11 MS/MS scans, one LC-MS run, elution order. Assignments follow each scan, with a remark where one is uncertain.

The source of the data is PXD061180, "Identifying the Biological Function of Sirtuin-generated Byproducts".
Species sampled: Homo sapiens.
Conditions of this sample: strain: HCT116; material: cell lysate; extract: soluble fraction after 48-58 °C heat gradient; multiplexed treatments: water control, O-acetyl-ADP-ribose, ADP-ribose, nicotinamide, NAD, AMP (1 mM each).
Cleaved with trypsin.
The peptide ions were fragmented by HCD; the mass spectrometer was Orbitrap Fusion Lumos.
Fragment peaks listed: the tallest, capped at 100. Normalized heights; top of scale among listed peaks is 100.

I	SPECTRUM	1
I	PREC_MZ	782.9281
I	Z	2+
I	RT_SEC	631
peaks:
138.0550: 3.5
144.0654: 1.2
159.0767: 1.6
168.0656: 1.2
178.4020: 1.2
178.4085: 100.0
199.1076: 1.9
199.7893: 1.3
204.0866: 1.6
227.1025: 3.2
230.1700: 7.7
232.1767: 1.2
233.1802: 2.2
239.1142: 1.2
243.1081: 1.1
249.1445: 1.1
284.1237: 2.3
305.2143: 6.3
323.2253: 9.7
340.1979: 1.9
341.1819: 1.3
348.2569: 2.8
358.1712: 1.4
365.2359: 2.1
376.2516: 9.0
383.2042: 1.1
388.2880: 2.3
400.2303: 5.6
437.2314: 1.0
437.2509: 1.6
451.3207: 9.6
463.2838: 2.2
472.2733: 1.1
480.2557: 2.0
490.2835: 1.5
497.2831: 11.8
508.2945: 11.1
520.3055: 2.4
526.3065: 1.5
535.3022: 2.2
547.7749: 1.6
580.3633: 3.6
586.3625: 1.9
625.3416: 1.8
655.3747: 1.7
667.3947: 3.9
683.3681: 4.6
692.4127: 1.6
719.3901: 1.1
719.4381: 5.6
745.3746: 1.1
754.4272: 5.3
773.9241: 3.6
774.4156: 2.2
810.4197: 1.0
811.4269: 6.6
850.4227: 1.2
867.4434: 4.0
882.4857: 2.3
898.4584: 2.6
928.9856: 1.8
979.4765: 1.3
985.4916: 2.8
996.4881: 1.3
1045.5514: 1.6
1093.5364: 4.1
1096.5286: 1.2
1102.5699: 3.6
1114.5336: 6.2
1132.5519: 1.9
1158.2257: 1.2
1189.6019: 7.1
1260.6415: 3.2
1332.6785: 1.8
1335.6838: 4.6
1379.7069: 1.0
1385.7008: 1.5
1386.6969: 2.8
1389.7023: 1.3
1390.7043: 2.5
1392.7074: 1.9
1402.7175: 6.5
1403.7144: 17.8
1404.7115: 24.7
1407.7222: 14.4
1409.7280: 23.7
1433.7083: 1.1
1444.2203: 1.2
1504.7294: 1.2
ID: [TMTpro]-ASGYQSSQ[Deamidated]K[TMTpro]
Est. probability: 99%
Modifications: a TMTpro tag on the N-terminus, deamidation on Q8 and a TMTpro tag on K9
Molecular formula: C55[13C]14H111N13[15N]4O23
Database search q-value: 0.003
From protein: Hepatoma-derived growth factor (HDGF, P51858)
Location: 97-105
Marked peaks:
- y1, 451.32
- y2, 580.36
- y3, 667.39
- y4, 754.43
- y5, 882.49
- y6, 1045.55
- y7, 1102.57
- y8, 1189.60
- b1, 376.25
- b2, 463.28
- b3, 520.31
- b4, 683.37
- b5, 811.43
- b6, 898.46
- b7, 985.49
- b8, 1114.53
- b8-H2O, 1096.53
- a1, 348.26
- a4, 655.37
- precursor-H2O++, 773.92
- precursor-NH3++, 774.42
- cleaved tag, 305.21

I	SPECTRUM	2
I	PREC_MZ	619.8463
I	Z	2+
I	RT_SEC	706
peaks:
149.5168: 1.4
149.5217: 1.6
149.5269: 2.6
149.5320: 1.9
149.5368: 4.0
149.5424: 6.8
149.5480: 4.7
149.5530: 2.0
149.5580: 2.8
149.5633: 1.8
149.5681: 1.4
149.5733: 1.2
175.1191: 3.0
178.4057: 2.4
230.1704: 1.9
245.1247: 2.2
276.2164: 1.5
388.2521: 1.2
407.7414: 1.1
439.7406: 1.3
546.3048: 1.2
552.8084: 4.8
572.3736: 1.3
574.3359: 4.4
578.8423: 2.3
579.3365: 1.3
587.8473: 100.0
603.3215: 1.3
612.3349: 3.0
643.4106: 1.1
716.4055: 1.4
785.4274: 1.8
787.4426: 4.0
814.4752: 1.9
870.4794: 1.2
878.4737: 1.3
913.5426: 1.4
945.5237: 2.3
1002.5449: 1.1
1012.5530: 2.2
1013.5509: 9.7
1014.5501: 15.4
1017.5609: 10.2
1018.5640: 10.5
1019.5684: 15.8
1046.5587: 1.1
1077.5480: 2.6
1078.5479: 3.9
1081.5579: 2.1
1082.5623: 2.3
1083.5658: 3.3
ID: [TMTpro]-M[Oxidation]ALANGVSR
Est. probability: 90%
Modifications: a TMTpro tag on the N-terminus and oxidation on M1
Molecular formula: C45[13C]7H92N14[15N]2O16S
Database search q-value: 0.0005
From protein: RNA 3'-terminal phosphate cyclase (RTCA, O00442)
Location: 303-311
Marked peaks:
- y1, 175.12
- y6, 603.32
- y7, 716.41
- y8, 787.44
- b6, 878.47
- y2-NH3, 245.12
- b3-CH4SO, 572.37
- b4-CH4SO, 643.41
- b6-CH4SO, 814.48
- b7-CH4SO, 913.54
- b8-H2O, 1046.56
- precursor-CH4SO++, 587.85

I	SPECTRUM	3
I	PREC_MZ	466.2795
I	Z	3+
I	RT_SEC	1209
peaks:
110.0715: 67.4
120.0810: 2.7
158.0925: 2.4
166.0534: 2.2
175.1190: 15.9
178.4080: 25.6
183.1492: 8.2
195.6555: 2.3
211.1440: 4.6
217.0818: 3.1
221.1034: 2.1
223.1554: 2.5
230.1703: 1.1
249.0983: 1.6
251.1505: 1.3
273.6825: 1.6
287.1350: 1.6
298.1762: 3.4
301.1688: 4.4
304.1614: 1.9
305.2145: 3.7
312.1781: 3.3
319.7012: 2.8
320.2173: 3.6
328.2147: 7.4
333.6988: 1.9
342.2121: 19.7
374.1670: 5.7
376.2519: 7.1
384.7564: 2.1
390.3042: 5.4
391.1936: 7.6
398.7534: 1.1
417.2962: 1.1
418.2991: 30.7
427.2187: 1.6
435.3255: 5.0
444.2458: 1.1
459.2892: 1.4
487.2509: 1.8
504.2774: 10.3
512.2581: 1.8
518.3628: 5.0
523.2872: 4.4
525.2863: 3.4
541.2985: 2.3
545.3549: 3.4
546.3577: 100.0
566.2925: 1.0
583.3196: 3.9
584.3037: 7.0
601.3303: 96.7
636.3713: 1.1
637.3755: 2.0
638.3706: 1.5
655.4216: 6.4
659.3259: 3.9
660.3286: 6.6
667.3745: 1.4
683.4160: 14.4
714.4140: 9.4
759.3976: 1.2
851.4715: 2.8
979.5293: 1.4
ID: [TMTpro]-IQHLPLSER
Est. probability: 99%
Modifications: a TMTpro tag on the N-terminus
Molecular formula: C56[13C]7H106N16[15N]2O17
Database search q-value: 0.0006
From protein: Heterogeneous nuclear ribonucleoprotein U-like protein 1 (HNRNPUL1, Q9BUJ2)
Location: 400-408
Marked peaks:
- y1, 175.12
- y2, 304.16
- y3, 391.19
- y4, 504.28
- y5, 601.33
- y5++, 301.17
- y6, 714.41
- y7, 851.47
- y8, 979.53
- b1, 418.30
- b2, 546.36
- b3, 683.42
- b3++, 342.21
- b4++, 398.75
- y1-NH3, 158.09
- y2-NH3, 287.14
- y3-NH3, 374.17
- y4-NH3, 487.25
- y5-H2O, 583.32
- y5-NH3, 584.30
- b3-NH3++, 333.70
- a1, 390.30
- a2, 518.36
- a3, 655.42
- int LP-CO, 183.15
- int LP, 211.14
- int SE, 217.08
- int HL-CO, 223.16
- int HL, 251.15
- int PLS, 298.18
- int PLSE, 427.22
- imm. H, 110.07
- cleaved tag, 305.21

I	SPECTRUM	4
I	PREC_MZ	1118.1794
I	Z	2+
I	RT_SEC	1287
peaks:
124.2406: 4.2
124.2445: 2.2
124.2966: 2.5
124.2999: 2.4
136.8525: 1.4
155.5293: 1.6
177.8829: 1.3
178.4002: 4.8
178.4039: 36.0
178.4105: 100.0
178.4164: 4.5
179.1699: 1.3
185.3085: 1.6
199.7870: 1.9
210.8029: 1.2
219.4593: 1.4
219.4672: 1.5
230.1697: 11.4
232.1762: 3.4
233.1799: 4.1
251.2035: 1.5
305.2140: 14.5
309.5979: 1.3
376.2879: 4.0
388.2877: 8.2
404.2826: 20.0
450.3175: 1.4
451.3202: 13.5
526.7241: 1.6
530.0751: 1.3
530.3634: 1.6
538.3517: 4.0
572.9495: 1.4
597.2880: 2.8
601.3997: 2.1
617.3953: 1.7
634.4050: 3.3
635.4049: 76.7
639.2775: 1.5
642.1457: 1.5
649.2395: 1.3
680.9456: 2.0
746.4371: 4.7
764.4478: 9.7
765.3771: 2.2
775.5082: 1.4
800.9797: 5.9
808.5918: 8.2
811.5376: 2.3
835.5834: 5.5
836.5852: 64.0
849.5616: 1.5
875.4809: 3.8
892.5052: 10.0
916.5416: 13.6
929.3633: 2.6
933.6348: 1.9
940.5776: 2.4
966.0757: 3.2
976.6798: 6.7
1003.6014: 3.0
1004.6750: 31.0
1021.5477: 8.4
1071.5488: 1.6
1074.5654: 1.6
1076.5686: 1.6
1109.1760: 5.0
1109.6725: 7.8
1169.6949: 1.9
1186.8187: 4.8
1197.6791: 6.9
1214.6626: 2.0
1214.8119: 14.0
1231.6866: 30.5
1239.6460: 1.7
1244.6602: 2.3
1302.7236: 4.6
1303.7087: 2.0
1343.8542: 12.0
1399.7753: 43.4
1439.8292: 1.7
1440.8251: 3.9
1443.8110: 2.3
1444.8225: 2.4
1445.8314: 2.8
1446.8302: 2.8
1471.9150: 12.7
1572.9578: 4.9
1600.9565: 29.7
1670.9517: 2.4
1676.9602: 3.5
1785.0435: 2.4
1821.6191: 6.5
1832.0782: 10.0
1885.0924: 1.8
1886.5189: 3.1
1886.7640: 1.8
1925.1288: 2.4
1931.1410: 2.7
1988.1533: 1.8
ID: [TMTpro]-VK[TMTpro]PAPIEQEPSK[TMTpro]
Est. probability: 99%
Modifications: a TMTpro tag on the N-terminus, a TMTpro tag on K2 and a TMTpro tag on K12
Molecular formula: C83[13C]21H174N18[15N]6O28
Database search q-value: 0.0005
From protein: Serine--tRNA ligase, cytoplasmic (SARS1, P49591)
Location: 471-482
Marked peaks:
- y1, 451.32
- y2, 538.35
- y3, 635.40
- y4, 764.45
- y5, 892.51
- y6, 1021.55
- y8, 1231.69
- y9, 1302.72
- y10, 1399.78
- y11, 1832.08
- y11++, 916.54
- b1, 404.28
- b2, 836.59
- b3, 933.63
- b4, 1004.68
- b6, 1214.81
- b7, 1343.85
- b8, 1471.92
- b9, 1600.96
- b9++, 800.98
- b11, 1785.04
- y3-H2O, 617.40
- y4-H2O, 746.44
- y5-NH3, 875.48
- y8-NH3, 1214.66
- a1, 376.29
- a2, 808.59
- a4, 976.68
- a6, 1186.82
- a9, 1572.96
- precursor-H2O++, 1109.18
- precursor-NH3++, 1109.67
- int K[TMTpro]P, 530.36
- int PIEQE, 597.29
- int K[TMTpro]PA, 601.40
- cleaved tag, 305.21

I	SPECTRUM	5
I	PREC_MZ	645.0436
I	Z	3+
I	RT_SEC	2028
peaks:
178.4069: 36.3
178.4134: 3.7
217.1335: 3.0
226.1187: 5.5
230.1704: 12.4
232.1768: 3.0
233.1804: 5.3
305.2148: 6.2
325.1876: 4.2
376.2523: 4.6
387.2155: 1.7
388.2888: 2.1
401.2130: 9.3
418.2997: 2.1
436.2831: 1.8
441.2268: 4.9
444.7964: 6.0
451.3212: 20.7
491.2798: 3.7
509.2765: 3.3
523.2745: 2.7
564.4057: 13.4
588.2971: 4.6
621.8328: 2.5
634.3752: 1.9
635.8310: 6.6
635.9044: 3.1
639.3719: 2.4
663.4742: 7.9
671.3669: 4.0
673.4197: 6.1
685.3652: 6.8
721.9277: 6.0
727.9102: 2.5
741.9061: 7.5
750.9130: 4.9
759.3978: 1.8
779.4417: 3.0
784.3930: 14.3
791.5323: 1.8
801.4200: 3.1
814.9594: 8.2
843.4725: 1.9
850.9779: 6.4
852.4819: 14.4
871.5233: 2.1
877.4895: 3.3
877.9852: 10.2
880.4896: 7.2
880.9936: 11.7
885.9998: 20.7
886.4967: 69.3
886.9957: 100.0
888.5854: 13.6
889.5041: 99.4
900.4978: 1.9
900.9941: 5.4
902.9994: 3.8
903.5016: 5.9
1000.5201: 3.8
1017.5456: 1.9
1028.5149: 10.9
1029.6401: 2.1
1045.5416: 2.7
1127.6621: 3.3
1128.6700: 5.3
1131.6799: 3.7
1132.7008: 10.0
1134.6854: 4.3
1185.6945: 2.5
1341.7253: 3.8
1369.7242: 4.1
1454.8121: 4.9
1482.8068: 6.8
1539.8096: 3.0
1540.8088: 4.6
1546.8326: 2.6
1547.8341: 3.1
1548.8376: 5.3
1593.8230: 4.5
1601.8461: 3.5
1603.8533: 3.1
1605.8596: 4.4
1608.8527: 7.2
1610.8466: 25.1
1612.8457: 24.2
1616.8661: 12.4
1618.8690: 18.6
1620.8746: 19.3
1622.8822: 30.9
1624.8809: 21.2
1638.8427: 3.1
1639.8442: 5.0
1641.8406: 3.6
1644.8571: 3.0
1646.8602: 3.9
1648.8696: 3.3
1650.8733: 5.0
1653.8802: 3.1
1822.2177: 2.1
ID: [TMTpro]-ADD[Dehydrated]GRPFPQVIK[TMTpro]
Est. probability: 90%
Modifications: a TMTpro tag on the N-terminus, dehydration on D3 and a TMTpro tag on K12
Molecular formula: C76[13C]14H143N19[15N]4O23
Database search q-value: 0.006
From protein: Fructose-bisphosphate aldolase A (ALDOA, P04075)
Location: 88-99
Marked peaks:
- y1, 451.32
- y2, 564.41
- y3, 663.47
- y4, 791.53
- y5, 888.59
- y5++, 444.80
- y7, 1132.70
- y9++, 673.42
- y10++, 721.93
- y11++, 779.44
- b1, 376.25
- b2, 491.28
- b3, 588.30
- b5, 801.42
- b5++, 401.21
- b7, 1045.54
- b7++, 523.27
- b9++, 635.83
- b10, 1369.72
- b10++, 685.37
- b11, 1482.81
- b11++, 741.91
- y5-NH3++, 436.28
- b5-NH3, 784.39
- b6-NH3++, 441.23
- b7-NH3, 1028.51
- a7, 1017.55
- a10, 1341.73
- a11, 1454.81
- precursor-NH3+++, 639.37
- cleaved tag, 305.21

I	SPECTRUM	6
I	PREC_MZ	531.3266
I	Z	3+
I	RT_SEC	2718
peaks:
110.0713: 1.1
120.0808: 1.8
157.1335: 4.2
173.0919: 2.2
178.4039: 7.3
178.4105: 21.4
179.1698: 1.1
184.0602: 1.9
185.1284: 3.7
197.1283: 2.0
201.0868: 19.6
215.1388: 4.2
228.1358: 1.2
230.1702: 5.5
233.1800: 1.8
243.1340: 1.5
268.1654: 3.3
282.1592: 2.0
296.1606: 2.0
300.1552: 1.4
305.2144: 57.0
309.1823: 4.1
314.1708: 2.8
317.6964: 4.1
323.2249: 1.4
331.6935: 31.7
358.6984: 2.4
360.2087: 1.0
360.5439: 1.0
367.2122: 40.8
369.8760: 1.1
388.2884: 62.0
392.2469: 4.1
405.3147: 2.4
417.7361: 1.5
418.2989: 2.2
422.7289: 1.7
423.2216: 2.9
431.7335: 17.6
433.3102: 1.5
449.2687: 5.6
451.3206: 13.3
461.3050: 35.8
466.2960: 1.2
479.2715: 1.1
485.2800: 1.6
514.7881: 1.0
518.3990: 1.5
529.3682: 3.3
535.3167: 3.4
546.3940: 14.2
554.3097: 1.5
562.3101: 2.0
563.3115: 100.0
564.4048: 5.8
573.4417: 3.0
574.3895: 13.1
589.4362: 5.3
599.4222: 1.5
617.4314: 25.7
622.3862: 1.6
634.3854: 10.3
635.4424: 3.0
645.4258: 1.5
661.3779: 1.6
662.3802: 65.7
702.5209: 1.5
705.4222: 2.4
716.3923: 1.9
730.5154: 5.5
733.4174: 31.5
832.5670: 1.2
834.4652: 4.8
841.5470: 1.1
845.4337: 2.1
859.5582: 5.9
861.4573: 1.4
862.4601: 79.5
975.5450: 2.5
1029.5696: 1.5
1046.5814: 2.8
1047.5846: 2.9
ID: unknown

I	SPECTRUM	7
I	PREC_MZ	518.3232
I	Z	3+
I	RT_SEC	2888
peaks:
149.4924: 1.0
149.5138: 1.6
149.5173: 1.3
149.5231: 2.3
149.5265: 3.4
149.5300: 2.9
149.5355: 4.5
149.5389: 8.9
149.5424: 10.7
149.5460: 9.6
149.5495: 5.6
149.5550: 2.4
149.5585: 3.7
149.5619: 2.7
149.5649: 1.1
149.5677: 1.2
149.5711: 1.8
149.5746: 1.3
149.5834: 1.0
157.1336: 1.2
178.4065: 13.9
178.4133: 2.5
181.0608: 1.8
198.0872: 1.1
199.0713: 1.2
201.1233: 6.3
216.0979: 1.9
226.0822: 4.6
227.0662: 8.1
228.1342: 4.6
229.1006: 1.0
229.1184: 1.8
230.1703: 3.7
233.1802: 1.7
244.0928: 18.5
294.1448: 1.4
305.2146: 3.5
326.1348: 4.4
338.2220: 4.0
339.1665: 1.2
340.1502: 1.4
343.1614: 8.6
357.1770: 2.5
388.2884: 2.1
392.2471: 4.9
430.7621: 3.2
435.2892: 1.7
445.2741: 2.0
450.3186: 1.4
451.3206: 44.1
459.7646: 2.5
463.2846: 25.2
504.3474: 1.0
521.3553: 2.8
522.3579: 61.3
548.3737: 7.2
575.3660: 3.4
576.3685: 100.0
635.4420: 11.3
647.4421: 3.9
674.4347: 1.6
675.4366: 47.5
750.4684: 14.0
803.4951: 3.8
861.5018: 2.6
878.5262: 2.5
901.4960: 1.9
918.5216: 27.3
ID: [TMTpro]-SALVQDLAK[TMTpro]
Est. probability: 99%
Modifications: a TMTpro tag on the N-terminus and a TMTpro tag on K9
Molecular formula: C57[13C]14H123N13[15N]4O20
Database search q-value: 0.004
From protein: G2/mitotic-specific cyclin-B1 (CCNB1, P14635)
Location: 420-428
Marked peaks:
- y1, 451.32
- y2, 522.36
- y3, 635.44
- y4, 750.47
- y5, 878.53
- b1, 392.25
- b2, 463.28
- b3, 576.37
- b4, 675.44
- b5, 803.50
- b6, 918.52
- y2-H2O, 504.35
- y5-NH3, 861.50
- y5-H2O++, 430.76
- b2-H2O, 445.27
- b6-NH3, 901.50
- a2, 435.29
- a3, 548.37
- a4, 647.44
- int DL-CO, 201.12
- int QD-CO, 216.10
- int VQ, 228.13
- int DL, 229.12
- int QD, 244.09
- int VQD, 343.16
- int QDL, 357.18
- cleaved tag, 305.21

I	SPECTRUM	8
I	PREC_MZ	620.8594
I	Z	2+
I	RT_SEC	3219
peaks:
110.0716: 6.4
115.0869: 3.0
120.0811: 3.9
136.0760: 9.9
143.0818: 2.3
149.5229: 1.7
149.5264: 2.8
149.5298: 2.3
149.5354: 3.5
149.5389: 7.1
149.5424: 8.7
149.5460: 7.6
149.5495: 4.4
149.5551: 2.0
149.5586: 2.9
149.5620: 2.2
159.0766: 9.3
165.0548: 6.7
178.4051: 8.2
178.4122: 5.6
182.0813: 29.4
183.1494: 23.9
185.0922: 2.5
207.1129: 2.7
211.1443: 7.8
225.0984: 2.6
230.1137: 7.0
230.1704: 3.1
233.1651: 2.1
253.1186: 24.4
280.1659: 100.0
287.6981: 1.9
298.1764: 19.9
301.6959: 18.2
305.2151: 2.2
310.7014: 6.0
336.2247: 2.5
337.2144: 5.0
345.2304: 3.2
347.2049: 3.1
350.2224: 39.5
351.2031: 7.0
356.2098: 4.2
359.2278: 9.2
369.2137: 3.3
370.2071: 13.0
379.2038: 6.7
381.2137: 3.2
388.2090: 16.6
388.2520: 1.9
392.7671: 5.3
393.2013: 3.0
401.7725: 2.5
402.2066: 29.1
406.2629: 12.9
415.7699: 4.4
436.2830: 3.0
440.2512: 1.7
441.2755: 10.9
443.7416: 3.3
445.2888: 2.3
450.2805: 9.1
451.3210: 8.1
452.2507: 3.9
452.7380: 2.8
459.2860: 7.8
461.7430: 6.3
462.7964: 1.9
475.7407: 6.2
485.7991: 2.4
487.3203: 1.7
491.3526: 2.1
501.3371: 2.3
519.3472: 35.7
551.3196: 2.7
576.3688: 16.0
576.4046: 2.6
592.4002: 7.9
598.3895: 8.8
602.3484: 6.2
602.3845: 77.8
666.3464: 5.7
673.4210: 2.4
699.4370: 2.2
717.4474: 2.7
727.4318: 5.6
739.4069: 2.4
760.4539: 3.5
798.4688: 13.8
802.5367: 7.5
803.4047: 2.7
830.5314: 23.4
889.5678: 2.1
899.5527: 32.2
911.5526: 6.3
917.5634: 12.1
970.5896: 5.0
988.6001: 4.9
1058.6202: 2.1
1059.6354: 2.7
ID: [TMTpro]-TLTPISAAY
Est. probability: 99%
Modifications: a TMTpro tag on the N-terminus
Molecular formula: C51[13C]7H94N10[15N]2O17
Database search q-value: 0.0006
From protein: Bifunctional purine biosynthesis protein ATIC (ATIC, P31939)
Location: 295-303
Marked peaks:
- y1, 182.08
- y2, 253.12
- b1, 406.26
- b2, 519.35
- b4, 717.45
- b5, 830.53
- b6, 917.56
- b7, 988.60
- b8, 1059.64
- b2-H2O, 501.34
- b3-H2O, 602.38
- b4-H2O, 699.44
- b6-H2O, 899.55
- b7-H2O, 970.59
- a2, 491.35
- a3, 592.40
- a5, 802.54
- a6, 889.57
- int SAA, 230.11
- int PIS-H2O, 280.17
- int PIS, 298.18
- int PISA, 369.21
- int PISAA, 440.25
- imm. Y, 136.08
- cleaved tag, 305.22

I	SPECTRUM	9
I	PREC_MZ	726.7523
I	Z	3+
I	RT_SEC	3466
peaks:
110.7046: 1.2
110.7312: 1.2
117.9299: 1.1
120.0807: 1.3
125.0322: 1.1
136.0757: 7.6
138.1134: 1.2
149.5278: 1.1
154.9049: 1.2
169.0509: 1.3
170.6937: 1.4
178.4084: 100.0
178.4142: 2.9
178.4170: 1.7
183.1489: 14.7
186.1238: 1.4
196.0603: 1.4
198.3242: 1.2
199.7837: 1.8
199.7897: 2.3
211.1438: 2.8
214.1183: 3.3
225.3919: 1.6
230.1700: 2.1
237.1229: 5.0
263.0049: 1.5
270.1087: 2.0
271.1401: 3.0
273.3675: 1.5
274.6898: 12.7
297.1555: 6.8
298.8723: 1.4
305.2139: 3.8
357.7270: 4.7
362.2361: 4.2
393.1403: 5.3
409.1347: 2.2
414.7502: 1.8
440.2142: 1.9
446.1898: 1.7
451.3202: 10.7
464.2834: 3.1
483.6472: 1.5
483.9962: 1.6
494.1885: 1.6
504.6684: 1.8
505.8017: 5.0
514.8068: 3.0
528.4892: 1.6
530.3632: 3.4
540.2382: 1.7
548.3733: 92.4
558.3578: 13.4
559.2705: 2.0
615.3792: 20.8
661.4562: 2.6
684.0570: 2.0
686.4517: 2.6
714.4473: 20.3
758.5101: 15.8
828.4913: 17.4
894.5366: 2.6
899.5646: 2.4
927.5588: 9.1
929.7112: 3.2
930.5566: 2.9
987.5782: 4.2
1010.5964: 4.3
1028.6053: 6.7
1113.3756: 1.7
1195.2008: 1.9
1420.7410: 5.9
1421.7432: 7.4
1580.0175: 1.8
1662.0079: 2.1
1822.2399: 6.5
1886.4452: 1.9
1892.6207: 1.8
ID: [TMTpro]-GPVGVNVTYGGDPIPK[TMTpro]
Est. probability: 99%
Modifications: a TMTpro tag on the N-terminus and a TMTpro tag on K16
Molecular formula: C87[13C]14H162N20[15N]4O28
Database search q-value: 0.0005
From protein: Filamin-A (FLNA, P21333)
Location: 943-958
Marked peaks:
- y1, 451.32
- y2, 548.37
- y2++, 274.69
- y3, 661.46
- y4, 758.51
- y6, 930.56
- y7, 987.58
- b1, 362.24
- b3, 558.36
- b4, 615.38
- b5, 714.45
- b6, 828.49
- b7, 927.56
- b8, 1028.61
- b12, 1420.74
- b8-H2O, 1010.60
- a3, 530.36
- a5, 686.45
- a7, 899.56
- int PI-CO, 183.15
- int VN-CO, 186.12
- int PI, 211.14
- int VN, 214.12
- int GDP, 270.11
- int GVN, 271.14
- int YGGD, 393.14
- imm. Y, 136.08
- cleaved tag, 305.21
- b12 13C, 1421.74

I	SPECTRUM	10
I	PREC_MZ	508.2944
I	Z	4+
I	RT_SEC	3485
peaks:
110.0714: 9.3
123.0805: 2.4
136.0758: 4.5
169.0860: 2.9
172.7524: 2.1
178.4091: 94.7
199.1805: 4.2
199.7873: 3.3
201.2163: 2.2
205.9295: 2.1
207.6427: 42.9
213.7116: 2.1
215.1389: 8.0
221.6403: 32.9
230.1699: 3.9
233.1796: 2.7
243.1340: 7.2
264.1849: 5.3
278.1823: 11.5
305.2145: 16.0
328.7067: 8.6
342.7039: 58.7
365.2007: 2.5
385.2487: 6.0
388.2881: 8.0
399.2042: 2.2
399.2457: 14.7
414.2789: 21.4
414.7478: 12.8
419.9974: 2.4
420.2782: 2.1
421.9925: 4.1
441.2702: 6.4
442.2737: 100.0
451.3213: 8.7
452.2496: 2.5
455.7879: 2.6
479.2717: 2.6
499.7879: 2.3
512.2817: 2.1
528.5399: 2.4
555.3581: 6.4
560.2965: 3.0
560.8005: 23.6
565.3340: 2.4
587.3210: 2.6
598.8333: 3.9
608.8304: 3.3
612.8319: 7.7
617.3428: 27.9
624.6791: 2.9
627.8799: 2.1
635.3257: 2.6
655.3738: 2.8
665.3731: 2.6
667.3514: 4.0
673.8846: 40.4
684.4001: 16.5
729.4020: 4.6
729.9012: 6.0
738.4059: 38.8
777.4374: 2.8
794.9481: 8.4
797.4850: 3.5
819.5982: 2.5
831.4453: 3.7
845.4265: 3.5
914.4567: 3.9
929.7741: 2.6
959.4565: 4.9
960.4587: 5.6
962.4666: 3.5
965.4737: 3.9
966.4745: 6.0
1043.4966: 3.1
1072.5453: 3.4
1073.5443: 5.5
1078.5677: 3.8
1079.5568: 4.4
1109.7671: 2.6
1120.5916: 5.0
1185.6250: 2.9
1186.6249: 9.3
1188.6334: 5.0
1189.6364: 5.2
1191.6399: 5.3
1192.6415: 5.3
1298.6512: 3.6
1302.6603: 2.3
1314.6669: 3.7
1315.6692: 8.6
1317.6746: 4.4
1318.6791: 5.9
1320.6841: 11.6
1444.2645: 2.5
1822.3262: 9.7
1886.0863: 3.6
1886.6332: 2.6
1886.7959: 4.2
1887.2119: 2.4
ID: [TMTpro]-HLEIIYEINQK[TMTpro], carrying a sodium ion in place of a proton (+21.982 Da) at an undetermined site
Est. probability: 90%
From protein: Glycogen phosphorylase, liver form (PYGL, P06737)
Location: 400-410
Marked peaks:
- y1, 451.32
- y5++, 479.27
- y6, 1120.59
- y6++, 560.80
- y7++, 617.34
- y8++, 673.88
- y9++, 738.41
- y10++, 794.95
- b1, 442.27
- b1++, 221.64
- b2, 555.36
- b2++, 278.18
- b3, 684.40
- b3++, 342.70
- b4, 797.49
- b4++, 399.25
- b5++, 455.79
- b7++, 612.83
- y7-NH3++, 608.83
- y8-NH3++, 665.37
- y9-H2O++, 729.40
- a1, 414.28
- int LE-CO, 215.14
- int LE, 243.13
- imm. H, 110.07
- imm. Y, 136.08
- cleaved tag, 305.21
- y9-H2O++ 13C, 729.90

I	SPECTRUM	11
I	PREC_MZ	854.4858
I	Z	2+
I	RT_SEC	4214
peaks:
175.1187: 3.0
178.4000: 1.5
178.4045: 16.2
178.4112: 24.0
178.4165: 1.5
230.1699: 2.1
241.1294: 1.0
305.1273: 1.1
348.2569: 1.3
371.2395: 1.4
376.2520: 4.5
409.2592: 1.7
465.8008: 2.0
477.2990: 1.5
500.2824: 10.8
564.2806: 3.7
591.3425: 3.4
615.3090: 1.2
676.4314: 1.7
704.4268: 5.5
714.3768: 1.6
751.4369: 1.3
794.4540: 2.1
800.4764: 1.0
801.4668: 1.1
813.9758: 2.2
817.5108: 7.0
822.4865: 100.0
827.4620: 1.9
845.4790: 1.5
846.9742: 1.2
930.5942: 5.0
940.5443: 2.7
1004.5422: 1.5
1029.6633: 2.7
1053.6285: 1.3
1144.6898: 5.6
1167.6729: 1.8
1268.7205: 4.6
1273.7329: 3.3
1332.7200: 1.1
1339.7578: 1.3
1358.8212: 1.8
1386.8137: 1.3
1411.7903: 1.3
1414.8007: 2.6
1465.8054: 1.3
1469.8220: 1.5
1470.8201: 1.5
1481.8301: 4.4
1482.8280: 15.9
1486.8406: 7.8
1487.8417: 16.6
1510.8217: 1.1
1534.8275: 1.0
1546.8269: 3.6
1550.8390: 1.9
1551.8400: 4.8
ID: [TMTpro]-ATNILLVDEIM[Oxidation]R
Est. probability: 99%
Modifications: a TMTpro tag on the N-terminus and oxidation on M11
Molecular formula: C68[13C]7H131N17[15N]2O23S
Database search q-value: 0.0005
Marked peaks:
- y1, 175.12
- y4, 564.28
- y8, 1004.54
- y11, 1332.72
- b1, 376.25
- b2, 477.30
- b3, 591.34
- b4, 704.43
- b5, 817.51
- b6, 930.59
- b7, 1029.66
- b8, 1144.69
- b9, 1273.73
- b10, 1386.81
- y2-NH3, 305.13
- y3-CH4SO, 371.24
- y4-CH4SO, 500.28
- y5-CH4SO, 615.31
- y6-CH4SO, 714.38
- y7-CH4SO, 827.46
- y8-CH4SO, 940.54
- y9-CH4SO, 1053.63
- y10-CH4SO, 1167.67
- y11-CH4SO, 1268.72
- b5-NH3, 800.48
- a1, 348.26
- a4, 676.43
- a10, 1358.82
- precursor-CH4SO++, 822.49
- precursor-H2O++, 845.48